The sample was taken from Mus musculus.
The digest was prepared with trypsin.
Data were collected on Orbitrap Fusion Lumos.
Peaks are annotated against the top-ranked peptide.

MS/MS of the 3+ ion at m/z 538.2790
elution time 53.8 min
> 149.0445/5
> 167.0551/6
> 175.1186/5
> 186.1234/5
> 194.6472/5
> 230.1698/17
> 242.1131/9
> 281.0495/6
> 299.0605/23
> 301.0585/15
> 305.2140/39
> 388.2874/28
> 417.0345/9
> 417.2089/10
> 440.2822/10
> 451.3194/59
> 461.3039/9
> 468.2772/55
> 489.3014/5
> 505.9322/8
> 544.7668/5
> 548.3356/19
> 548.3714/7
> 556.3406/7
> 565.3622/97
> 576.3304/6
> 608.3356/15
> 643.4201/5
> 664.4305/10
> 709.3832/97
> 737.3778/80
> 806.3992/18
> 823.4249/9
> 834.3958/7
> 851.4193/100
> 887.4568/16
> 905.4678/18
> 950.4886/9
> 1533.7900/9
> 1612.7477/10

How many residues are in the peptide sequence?
8 residues long.

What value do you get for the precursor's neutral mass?
Mass (neutral) 1611.815 Da, computed as (m/z − 1.00728) × 3.

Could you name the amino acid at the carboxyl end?
That is lysine (K).

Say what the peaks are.
y1 +K[+304.2071] (451.3194), y2 +N (565.3622), y3 +V (664.4305), b1 +[+304.2071]-Y (468.2772), y2-NH3 (548.3356), b3-H3PO4 (608.3356), b4-H3PO4 (737.3778), b5-H3PO4 (851.4193), b6-H3PO4 (950.4886), a1 (440.2822), intact tag (305.2140)

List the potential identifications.
[+304.2071]-YAS[+79.9663]ENVNK[+304.2071]
Reliability: near certain

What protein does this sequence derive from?
Ras-related protein Rab-1A (Rab1a, P62821), residues 112 to 119; it is shared, with other genes numbering 1.

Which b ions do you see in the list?
b1.

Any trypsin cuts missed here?
No missed sites.